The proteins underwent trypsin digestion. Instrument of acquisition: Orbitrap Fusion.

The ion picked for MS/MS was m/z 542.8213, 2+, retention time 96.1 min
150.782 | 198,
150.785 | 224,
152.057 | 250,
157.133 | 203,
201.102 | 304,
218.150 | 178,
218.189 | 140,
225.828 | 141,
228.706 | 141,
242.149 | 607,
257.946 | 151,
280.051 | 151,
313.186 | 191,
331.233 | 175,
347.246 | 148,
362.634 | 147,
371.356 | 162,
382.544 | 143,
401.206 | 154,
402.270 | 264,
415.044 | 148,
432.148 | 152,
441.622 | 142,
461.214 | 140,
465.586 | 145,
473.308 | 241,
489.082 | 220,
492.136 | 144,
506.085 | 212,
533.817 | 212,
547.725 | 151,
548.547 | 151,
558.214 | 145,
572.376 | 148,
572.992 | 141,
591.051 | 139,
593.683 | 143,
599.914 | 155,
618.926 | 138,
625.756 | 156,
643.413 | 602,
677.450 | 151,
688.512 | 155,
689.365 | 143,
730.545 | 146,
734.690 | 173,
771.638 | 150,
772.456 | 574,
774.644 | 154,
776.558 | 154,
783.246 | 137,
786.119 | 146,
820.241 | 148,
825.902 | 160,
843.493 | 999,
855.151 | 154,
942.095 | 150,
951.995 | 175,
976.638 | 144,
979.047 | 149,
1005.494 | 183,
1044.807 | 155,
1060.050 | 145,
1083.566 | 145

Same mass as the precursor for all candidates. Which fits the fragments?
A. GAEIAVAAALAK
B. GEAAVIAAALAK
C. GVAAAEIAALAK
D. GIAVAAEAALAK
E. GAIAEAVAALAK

It is E, GAIAEAVAALAK.

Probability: 0.99
Ion assignments: y2 218.15, y3 331.23, y4 402.27, y5 473.31, y6 572.38, y7 643.41, y8 772.46, y9 843.49, b3 242.15, b4 313.19, precursor-H2O++ 533.82